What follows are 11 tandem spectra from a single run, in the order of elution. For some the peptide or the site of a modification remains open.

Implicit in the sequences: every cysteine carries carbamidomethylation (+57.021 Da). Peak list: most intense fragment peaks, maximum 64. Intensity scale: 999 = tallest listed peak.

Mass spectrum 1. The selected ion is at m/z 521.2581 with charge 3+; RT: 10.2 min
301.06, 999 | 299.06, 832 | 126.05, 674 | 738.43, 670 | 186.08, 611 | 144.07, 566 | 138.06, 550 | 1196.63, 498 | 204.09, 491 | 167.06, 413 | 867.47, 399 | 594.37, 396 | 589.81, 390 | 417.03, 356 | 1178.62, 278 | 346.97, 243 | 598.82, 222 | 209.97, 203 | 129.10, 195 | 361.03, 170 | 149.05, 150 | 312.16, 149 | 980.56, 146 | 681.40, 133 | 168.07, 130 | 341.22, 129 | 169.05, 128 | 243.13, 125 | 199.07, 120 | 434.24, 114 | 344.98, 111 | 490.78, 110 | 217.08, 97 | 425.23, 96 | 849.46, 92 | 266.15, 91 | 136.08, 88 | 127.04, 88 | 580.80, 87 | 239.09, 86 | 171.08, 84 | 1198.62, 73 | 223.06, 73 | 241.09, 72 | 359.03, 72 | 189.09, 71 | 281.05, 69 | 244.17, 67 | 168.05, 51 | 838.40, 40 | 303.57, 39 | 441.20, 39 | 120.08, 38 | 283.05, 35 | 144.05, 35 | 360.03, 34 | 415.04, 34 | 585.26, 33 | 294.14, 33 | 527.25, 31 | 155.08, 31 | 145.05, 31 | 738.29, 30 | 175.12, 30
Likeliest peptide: ESLEGSPRPPK, carrying O-linked sugar of composition HexNAc1Hex1 (+365.132 Da) at an undetermined site
Estimated probability: 0.90
Peak identities: 129.10 (y1-H2O), 138.06 (HexNAc fragment), 144.07 (HexNAc fragment), 168.07 (HexNAc-2H2O), 186.08 (HexNAc-H2O), 189.09 (a2), 199.07 (b2-H2O), 204.09 (HexNAc), 217.08 (b2), 243.13 (LE internal), 244.17 (y2), 312.16 (b3-H2O), 341.22 (y3), 425.23 (y8-H2O 2+), 434.24 (y8 2+), 441.20 (b4-H2O), 490.78 (y9 2+), 585.26 (b6-H2O), 594.37 (y5), 598.82 (Y0 2+), 681.40 (y6), 738.43 (y7), 838.40 (b8-H2O), 849.46 (y8-H2O), 867.47 (y8), 980.56 (y9), 1196.63 (Y0)

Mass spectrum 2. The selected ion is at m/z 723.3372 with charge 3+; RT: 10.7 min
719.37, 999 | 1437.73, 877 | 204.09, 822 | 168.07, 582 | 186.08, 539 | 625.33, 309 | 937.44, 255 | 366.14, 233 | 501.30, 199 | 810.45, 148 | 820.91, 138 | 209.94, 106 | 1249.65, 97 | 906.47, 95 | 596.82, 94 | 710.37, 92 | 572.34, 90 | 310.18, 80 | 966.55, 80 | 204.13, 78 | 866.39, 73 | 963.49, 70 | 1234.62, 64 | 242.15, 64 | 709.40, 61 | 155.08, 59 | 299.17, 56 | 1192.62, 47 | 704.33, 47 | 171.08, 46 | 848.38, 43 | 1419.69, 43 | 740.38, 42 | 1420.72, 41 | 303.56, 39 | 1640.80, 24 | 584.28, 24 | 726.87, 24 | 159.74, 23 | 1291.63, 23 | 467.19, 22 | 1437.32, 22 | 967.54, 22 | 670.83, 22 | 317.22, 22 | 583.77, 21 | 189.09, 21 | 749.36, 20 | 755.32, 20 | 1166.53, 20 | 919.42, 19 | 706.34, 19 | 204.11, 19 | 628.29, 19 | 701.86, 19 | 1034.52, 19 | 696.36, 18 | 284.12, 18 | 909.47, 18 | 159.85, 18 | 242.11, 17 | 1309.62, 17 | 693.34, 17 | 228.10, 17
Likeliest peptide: STGPEGVTHAPSLGK and O-linked sugar of composition HexNAc2Hex2 (+730.264 Da), position not fixed by the fragments
Estimated probability: 0.90
Peak identities: 155.08 (GP internal), 168.07 (HexNAc-2H2O), 171.08 (b2-H2O), 186.08 (HexNAc-H2O), 189.09 (b2), 204.09 (HexNAc), 204.13 (y2), 228.10 (b3-H2O), 242.15 (y5-H2O 2+), 284.12 (GPE internal), 317.22 (y3), 366.14 (HexHexNAc), 501.30 (y5), 572.34 (y6), 596.82 (y12 2+), 625.33 (y13 2+), 628.29 (b7), 709.40 (y7), 719.37 (Y0 2+), 810.45 (y8), 820.91 (Y1 2+), 848.38 (b9-H2O), 866.39 (b9), 919.42 (b10-H2O), 937.44 (b10), 1234.62 (b13), 1249.65 (y13), 1291.63 (b14), 1437.73 (Y0), 1640.80 (Y1)

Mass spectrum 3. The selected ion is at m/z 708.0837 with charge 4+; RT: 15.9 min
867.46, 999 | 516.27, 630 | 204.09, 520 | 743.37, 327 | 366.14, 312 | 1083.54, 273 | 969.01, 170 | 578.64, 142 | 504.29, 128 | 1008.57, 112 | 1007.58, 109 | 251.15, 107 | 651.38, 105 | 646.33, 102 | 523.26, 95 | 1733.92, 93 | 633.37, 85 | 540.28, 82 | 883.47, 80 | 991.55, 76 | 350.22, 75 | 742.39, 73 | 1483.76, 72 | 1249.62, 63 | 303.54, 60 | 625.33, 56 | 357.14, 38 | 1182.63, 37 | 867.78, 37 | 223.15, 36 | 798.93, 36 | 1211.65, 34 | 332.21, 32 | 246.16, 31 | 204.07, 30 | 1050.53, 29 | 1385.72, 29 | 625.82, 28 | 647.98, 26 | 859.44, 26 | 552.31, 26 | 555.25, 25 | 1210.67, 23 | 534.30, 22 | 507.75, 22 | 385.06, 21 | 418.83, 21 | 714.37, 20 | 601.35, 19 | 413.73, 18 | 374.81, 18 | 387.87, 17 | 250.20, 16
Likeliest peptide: HLVTTVPKDPEAAEAR, carrying O-linked sugar of composition HexNAc3Hex3 (+1095.397 Da) at an undetermined site
Estimated probability: 0.90
Peak identities: 204.09 (HexNAc), 223.15 (a2), 246.16 (y2), 251.15 (b2), 332.21 (b3-H2O), 350.22 (b3), 366.14 (HexHexNAc), 534.30 (b5-H2O), 552.31 (b5), 578.64 (Y0 3+), 633.37 (b6-H2O), 646.33 (Y1 3+), 651.38 (b6), 742.39 (y14 2+), 743.37 (y7), 798.93 (y15 2+), 867.46 (Y0 2+), 969.01 (Y1 2+), 991.55 (b9), 1083.54 (y10), 1733.92 (Y0)

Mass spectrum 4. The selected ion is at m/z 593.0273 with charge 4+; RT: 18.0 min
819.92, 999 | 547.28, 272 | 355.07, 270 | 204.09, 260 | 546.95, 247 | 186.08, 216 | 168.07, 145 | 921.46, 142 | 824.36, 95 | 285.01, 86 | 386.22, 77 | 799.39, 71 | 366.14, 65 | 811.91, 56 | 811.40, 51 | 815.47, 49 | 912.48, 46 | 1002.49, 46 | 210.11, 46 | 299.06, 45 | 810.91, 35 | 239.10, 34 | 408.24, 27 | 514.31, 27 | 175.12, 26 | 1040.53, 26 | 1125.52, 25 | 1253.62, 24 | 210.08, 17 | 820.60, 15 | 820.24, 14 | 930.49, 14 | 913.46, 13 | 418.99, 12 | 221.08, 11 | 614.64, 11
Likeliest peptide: FREFEDSTLKPNR with O-linked sugar of composition HexNAc2Hex2 (+730.264 Da) (unlocalised)
Estimated probability: 0.90
Peak identities: 168.07 (HexNAc-2H2O), 175.12 (y1), 186.08 (HexNAc-H2O), 204.09 (HexNAc), 366.14 (HexHexNAc), 386.22 (y3), 408.24 (y7 2+), 514.31 (y4), 546.95 (Y0 3+), 547.28 (Y0 3+ iso1), 614.64 (Y1 3+), 815.47 (y7), 819.92 (Y0 2+), 824.36 (b6), 921.46 (Y1 2+), 1125.52 (b9), 1253.62 (b10)

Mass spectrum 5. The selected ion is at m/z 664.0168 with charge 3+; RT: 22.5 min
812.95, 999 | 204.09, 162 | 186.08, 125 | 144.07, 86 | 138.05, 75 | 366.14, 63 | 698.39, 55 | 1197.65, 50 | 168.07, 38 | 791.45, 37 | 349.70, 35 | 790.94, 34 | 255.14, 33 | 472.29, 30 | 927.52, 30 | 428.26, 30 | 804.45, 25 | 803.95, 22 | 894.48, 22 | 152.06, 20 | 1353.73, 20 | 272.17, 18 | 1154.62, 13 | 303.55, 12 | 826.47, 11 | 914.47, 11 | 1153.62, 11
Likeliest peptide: no confident match

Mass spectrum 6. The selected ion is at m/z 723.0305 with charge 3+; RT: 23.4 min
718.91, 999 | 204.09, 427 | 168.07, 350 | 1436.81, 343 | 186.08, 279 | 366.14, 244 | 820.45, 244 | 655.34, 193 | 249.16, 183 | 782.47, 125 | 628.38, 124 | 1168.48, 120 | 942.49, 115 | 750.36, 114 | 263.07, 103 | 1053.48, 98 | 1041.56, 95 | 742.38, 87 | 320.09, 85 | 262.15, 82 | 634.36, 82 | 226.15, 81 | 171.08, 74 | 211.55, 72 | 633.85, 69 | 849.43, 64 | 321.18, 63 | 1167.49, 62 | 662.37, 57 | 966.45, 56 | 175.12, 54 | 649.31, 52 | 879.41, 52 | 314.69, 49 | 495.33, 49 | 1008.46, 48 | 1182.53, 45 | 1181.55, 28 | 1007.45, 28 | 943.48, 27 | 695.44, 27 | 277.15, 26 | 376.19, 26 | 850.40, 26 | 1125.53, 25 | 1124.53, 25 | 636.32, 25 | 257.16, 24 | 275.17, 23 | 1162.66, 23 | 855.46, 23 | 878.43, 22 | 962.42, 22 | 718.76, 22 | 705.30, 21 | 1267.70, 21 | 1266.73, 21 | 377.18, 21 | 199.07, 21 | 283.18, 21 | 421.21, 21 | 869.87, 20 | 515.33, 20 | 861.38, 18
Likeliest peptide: IGPKVSLSPGPEQK with O-linked sugar of composition HexNAc2Hex2 (+730.264 Da); the site is not settled
Estimated probability: 0.90
Peak identities: 168.07 (HexNAc-2H2O), 186.08 (HexNAc-H2O), 204.09 (HexNAc), 226.15 (PK internal), 257.16 (y2-H2O), 275.17 (y2), 283.18 (GPK internal), 366.14 (HexHexNAc), 495.33 (b5), 633.85 (y12 2+), 634.36 (y12 2+ iso1), 655.34 (y6), 662.37 (y13 2+), 695.44 (b7), 718.91 (Y0 2+), 742.38 (y7), 782.47 (b8), 820.45 (Y1 2+), 855.46 (y8), 942.49 (y9), 1041.56 (y10), 1162.66 (b12), 1266.73 (y12), 1436.81 (Y0)

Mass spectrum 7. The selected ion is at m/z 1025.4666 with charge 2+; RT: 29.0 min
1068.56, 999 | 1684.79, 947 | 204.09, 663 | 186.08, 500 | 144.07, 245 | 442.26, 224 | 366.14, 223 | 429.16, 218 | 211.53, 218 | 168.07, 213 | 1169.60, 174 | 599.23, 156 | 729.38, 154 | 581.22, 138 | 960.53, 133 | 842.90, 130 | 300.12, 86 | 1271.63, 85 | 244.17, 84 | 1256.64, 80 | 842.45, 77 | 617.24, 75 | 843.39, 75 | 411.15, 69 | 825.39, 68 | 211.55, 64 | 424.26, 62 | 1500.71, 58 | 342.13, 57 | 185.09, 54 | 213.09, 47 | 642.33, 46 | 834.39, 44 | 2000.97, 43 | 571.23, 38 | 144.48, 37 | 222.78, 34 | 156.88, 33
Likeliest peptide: SPDESTPELSAEPTPK + O-linked sugar of composition HexNAc1Hex1 (+365.132 Da) (site open)
Estimated probability: 0.90
Peak identities: 144.07 (HexNAc fragment), 168.07 (HexNAc-2H2O), 185.09 (b2), 186.08 (HexNAc-H2O), 204.09 (HexNAc), 213.09 (PD internal), 244.17 (y2), 300.12 (b3), 342.13 (PDE internal), 366.14 (HexHexNAc), 411.15 (b4-H2O), 424.26 (y4-H2O), 429.16 (b4), 442.26 (y4), 599.23 (b6-H2O), 617.24 (b6), 642.33 (y6), 729.38 (y7), 842.45 (y8), 842.90 (Y0 2+), 1068.56 (y10), 1169.60 (y11), 1256.64 (y12), 1500.71 (y14), 1684.79 (Y0)

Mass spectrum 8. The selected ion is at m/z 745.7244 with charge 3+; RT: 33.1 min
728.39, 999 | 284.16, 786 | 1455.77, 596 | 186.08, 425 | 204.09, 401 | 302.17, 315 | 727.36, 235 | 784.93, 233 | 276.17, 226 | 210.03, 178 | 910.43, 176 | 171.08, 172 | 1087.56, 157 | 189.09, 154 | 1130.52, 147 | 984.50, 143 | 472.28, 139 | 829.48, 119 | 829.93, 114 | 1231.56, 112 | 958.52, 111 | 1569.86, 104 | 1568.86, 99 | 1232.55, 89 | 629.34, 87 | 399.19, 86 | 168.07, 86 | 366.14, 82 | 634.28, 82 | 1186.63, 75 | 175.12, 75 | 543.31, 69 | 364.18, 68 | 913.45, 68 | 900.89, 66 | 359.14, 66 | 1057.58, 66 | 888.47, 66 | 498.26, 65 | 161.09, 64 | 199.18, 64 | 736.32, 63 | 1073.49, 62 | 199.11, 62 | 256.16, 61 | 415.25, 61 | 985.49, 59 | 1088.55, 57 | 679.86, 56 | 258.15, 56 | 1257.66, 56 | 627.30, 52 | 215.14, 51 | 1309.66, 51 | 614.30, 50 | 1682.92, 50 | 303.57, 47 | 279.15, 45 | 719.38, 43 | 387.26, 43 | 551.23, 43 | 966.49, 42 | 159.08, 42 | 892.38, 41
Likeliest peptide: no peptide assigned

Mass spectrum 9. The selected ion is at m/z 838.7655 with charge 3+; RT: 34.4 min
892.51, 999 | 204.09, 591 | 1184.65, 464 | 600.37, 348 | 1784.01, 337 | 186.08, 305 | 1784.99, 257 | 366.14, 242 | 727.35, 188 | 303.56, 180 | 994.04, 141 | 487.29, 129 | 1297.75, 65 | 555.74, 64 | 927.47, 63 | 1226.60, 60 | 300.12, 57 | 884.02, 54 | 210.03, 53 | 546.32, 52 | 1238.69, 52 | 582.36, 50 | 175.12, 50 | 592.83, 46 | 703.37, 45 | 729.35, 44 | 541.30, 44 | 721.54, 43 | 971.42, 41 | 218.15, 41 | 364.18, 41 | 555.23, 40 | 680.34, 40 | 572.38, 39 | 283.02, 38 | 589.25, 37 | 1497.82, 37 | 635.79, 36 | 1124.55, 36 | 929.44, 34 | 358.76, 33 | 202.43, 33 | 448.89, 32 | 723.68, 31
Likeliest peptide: no reliable match

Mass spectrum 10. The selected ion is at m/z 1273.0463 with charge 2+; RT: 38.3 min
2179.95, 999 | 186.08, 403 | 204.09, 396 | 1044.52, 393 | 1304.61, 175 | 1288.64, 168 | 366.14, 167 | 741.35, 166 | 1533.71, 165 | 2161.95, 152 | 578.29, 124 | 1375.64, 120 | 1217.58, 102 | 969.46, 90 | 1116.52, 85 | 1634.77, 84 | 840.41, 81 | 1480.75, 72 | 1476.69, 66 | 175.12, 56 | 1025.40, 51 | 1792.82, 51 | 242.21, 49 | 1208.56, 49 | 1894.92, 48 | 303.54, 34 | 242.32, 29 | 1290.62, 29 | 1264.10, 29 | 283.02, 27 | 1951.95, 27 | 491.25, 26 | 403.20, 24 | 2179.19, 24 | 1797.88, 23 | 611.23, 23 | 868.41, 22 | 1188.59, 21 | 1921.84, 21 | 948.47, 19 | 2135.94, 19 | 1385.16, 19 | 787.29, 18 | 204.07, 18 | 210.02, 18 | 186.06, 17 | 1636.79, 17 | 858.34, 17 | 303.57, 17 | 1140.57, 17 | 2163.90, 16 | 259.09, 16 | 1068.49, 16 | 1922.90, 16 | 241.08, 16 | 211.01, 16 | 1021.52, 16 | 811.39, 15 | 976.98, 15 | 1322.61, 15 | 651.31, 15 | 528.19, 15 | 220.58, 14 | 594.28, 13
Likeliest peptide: EEEGTTGTASTFEVYSSTQR, carrying O-linked sugar of composition HexNAc1Hex1 (+365.132 Da) at an undetermined site
Estimated probability: 0.90
Peak identities: 175.12 (y1), 186.08 (HexNAc-H2O), 204.09 (HexNAc), 241.08 (b2-H2O), 259.09 (b2), 366.14 (HexHexNAc), 491.25 (y4), 528.19 (b5-H2O), 578.29 (y5), 741.35 (y6), 840.41 (y7), 858.34 (b9-H2O), 868.41 (y16 2+), 969.46 (y8), 1116.52 (y9), 1217.58 (y10), 1304.61 (y11), 1375.64 (y12), 1476.69 (y13), 1533.71 (y14), 1634.77 (y15), 1792.82 (y17), 2179.95 (Y0)

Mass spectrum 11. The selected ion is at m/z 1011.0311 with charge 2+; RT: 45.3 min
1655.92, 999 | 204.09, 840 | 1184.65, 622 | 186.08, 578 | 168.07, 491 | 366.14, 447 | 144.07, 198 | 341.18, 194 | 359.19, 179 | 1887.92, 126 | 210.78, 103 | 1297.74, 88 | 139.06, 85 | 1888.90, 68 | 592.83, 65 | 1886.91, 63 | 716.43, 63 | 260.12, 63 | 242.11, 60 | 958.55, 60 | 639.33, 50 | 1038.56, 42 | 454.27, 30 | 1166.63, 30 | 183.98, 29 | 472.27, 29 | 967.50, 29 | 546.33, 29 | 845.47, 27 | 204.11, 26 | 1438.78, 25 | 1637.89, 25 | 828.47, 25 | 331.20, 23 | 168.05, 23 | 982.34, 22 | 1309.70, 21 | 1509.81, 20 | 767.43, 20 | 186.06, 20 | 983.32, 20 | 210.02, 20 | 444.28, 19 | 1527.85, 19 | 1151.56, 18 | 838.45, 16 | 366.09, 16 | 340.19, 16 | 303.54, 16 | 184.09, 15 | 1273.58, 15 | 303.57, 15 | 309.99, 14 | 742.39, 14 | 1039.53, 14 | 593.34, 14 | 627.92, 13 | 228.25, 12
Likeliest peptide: SATVIPEIEGIKAEAK and O-linked sugar of composition HexNAc1Hex1 (+365.132 Da), position not fixed by the fragments
Estimated probability: 0.90
Peak identities: 144.07 (HexNAc fragment), 168.07 (HexNAc-2H2O), 186.08 (HexNAc-H2O), 204.09 (HexNAc), 242.11 (b3-H2O), 260.12 (b3), 331.20 (a4), 340.19 (IPE internal), 341.18 (b4-H2O), 359.19 (b4), 366.14 (HexHexNAc), 454.27 (b5-H2O), 472.27 (b5), 546.33 (y5), 592.83 (y11 2+), 639.33 (PEIEGI internal), 716.43 (y7), 828.47 (Y0 2+), 845.47 (y8), 958.55 (y9), 1166.63 (y11-H2O), 1184.65 (y11), 1297.74 (y12), 1438.78 (b14), 1509.81 (b15), 1655.92 (Y0)

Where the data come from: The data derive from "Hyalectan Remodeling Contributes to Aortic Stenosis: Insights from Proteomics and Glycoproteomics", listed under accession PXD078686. Sample origin: Homo sapiens. Experimental condition: material: aortic valve leaflet; extract: 4 M guanidine hydrochloride extract (core matrisome), deglycosylated. The protein sample was treated with trypsin for digestion. The peptide ions were fragmented by HCD; the mass spectrometer was Q Exactive HF.